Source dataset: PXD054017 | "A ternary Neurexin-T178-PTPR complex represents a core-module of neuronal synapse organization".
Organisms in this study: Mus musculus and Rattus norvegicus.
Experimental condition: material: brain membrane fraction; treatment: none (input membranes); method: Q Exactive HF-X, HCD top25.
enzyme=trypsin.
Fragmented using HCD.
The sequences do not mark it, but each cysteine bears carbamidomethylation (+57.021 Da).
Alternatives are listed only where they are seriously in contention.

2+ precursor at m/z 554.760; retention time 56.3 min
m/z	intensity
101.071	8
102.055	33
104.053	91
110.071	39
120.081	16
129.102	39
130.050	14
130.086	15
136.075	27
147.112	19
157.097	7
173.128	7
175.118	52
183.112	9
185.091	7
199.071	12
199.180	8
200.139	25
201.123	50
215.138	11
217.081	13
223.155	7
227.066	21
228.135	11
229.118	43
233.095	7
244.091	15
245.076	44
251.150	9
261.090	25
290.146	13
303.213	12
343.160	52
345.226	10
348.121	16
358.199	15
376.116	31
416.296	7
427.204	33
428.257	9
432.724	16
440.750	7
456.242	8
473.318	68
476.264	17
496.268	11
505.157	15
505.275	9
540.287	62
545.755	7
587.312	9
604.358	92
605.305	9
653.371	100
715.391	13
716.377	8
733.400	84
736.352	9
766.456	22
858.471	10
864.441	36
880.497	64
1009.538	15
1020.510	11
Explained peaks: 147.112: y1 +K, 303.213: y2 +R, 416.296: y3 +L, 473.318: y4 +G, 604.358: y5 +M, 733.400: y6 +E, 864.441: y7 +M, 432.724: y7^2+, 245.076: b2 +[Formyl]-SE, 376.116: b3 +M, 505.157: b4 +E, 129.102: y1-H2O, 130.086: y1-NH3, 715.391: y6-H2O, 716.377: y6-NH3, 358.199: y6-H2O^2+, 227.066: b2-H2O, 217.081: a2, 348.121: a3, 545.755: precursor-H2O^2+, 102.055: imm E, 104.053: imm M
Leading candidate: [Formyl]-SEMEMGLRK, probability 80%; S[Formyl]EMEMGLRK, probability 5%
The site of the modification is ambiguous.
Protein: Hexokinase-1 (Hk1, P17710); Protein positions: 549-557; Taxon: Mus musculus; Measured neutral mass: 1107.505 Da